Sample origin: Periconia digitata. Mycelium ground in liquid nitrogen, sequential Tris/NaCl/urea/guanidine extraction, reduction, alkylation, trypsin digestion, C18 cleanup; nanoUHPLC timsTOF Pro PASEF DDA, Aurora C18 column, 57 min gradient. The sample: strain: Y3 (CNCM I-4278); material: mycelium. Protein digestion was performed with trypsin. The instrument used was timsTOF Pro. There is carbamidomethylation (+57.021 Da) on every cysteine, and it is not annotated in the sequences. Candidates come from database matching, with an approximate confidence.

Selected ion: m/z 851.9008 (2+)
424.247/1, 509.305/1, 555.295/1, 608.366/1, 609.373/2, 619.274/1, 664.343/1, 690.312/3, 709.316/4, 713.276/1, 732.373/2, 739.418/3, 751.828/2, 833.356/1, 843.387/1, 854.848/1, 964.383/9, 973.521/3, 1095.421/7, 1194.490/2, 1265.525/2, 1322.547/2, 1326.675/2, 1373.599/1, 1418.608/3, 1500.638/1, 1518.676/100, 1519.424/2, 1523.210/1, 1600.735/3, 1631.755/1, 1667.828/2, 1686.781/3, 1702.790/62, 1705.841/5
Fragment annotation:
619.274 → y6
690.312 → y7 +A
964.383 → y9 +NC
1095.421 → y10 +M
1194.490 → y11 +V
1265.525 → y12 +A
1322.547 → y13 +G
1518.676 → y15 +PV
1631.755 → y16 +L
509.305 → b6
608.366 → b7 +V
739.418 → b8 +M
843.387 → precursor-NH3 2+
1702.790 → precursor
555.295 → internal PVGAVM
Peptide call: ALPVGAVMNCADNSGAR (0.99)
Mods: only the fixed ones; Calculated mass: 1701.7927 Da; Mass error: -3.3 ppm; Bonds covered: 9 of 16; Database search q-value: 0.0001; From protein: 60S ribosomal protein L23 (PDIGIT_LOCUS8058, A0A9W4XKI4); Residues: 18-34; Precursor neutral mass: 1701.787 Da; Peptide ends: one end was not made by the enzyme